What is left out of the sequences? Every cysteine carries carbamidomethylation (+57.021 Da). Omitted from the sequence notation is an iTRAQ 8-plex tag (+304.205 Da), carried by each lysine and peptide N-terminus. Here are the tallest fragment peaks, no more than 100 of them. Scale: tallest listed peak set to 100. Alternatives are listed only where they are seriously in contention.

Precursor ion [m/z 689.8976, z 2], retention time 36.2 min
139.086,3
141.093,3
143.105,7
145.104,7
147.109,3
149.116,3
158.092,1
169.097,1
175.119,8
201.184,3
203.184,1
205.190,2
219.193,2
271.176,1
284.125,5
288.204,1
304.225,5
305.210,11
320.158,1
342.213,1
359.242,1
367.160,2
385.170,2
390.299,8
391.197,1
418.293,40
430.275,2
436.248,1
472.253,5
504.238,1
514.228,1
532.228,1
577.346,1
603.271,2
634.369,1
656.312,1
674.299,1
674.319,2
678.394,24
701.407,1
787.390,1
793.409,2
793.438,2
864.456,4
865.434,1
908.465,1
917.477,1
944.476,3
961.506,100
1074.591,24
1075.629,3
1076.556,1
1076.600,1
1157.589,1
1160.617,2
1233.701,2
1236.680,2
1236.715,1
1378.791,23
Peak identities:
y1: 175.12
y2: 288.20
y3: 359.24
y4: 430.28
y5: 577.35
y6: 678.39
y7: 793.41
y8: 864.46
y9: 961.51
b1: 418.29
b4: 701.41
y1-NH3: 158.09
y2-NH3: 271.18
y3-NH3: 342.21
y9-NH3: 944.48
y9-H2O++: 472.25
a1: 390.30
precursor: 1378.79
internal PA: 169.10
internal PAD: 284.13
internal TFA: 320.16
internal PADT: 385.17
internal TFAA: 391.20
intact tag: 305.21
Leading candidate: IPADTFAALR, very high, 99%
Theoretical neutral mass: 1377.7923 Da
Precursor error: -8.4 ppm
Share of listed intensity explained: 72%
Bond coverage: 9 of 9
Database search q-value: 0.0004
Source protein: IQ motif containing GTPase activating protein 1 (IQGAP1, A0ABI7Y4J9)
Organism: Felis catus
Neutral mass: 1377.781 Da

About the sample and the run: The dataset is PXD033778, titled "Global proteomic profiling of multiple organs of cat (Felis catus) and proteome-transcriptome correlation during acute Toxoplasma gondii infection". Species of origin: Felis catus. Experimental condition: time: 7 days post-infection. The enzyme used for digestion was trypsin. Measurements were performed with TripleTOF 5600 as the instrument.